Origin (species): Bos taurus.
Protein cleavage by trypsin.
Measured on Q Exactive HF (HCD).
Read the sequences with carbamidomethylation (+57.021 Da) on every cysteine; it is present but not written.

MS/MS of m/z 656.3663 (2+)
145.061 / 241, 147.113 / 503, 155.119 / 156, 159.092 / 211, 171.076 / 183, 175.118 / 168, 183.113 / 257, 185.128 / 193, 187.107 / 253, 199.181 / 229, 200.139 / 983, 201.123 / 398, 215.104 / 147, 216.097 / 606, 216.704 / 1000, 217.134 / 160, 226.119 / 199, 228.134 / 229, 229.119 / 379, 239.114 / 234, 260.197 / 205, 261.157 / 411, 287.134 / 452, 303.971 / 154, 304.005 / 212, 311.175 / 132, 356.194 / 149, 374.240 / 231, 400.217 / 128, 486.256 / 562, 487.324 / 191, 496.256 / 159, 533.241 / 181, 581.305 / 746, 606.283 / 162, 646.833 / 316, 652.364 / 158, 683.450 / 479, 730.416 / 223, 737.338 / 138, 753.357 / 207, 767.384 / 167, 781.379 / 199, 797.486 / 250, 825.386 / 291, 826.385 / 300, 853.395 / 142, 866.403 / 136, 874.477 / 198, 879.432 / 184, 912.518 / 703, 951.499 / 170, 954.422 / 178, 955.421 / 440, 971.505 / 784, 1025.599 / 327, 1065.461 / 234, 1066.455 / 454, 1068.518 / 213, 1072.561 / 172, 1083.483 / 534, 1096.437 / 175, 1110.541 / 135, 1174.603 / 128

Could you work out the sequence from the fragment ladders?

The precursor at m/z 656.3663 with charge 2+ has a neutral mass of 1310.718 Da.

y-ion ladder, read starting at the C-terminus, from H2O plus a proton (19.018):
y1 147.113: +128.095 = K
y2 261.157: +114.044 = N
y3 374.240: +113.083 = L/I
y4 487.324: +113.084 = L/I
y6 683.450: +196.126 = a gap that could be P + V
y7 797.486: +114.036 = N
y8 912.518: +115.032 = D
y9 1025.599: +113.081 = L/I
From: last y ion; to: whole peptide (MH+); difference: 286.13 = a gap of unknown composition

Stepping through the b ions from the N-terminus, beginning from a proton (1.007):
b2 145.061: +144.054 = a gap that could be G + S
b3 216.097: +71.036 = A
b4 287.134: +71.037 = A
b5 400.217: +113.083 = L/I

These singly charged ions give only part of the sequence: <gap 144.054>AALDN<gap 196.126>LLNK. I and L are not distinguished.

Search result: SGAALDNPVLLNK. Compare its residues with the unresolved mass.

SG accounts for the 144.054 gap (calc. 144.053).
PV accounts for the 196.126 gap (calc. 196.121).
The peptide's calculated mass is 1310.719 Da.

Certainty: almost certain
Identified fragments:
* 145.061 = b2+
* 147.113 = y1+
* 216.097 = b3+
* 261.157 = y2+
* 287.134 = b4+
* 374.240 = y3+
* 400.217 = b5+
* 487.324 = y4+
* 683.450 = y6+
* 797.486 = y7+
* 912.518 = y8+
* 1025.599 = y9+